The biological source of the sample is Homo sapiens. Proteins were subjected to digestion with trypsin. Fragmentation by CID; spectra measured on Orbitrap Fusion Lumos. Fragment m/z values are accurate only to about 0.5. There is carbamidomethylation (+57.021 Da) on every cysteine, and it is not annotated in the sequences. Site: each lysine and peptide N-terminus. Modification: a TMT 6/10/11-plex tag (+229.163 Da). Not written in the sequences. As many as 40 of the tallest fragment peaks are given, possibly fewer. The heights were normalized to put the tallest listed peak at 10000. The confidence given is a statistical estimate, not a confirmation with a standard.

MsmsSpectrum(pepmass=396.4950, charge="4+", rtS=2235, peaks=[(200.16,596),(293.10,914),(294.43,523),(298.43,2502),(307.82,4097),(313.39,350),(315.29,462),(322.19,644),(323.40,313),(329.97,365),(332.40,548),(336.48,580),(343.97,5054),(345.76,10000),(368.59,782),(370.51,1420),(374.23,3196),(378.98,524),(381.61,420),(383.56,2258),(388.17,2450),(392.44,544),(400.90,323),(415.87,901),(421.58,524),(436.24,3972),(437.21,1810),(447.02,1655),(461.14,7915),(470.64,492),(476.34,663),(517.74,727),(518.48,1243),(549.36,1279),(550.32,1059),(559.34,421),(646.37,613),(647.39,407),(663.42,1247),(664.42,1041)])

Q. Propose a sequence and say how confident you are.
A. KVPHNINFR
Reliability: 0.99

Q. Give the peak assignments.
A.
mz,ion
322.19,y2
436.24,y3
549.36,y4
663.42,y5
332.40,y5^2+
400.90,y6^2+
343.97,b2^2+
461.14,b4^2+
307.82,b4^3+
345.76,b5^3+
383.56,b6^3+ or b3-H2O^2+

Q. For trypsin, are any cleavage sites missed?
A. Count: 1. Location: after K1.

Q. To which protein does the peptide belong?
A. Cleavage and polyadenylation specificity factor subunit 1 (CPSF1, Q10570), residues 894 to 902.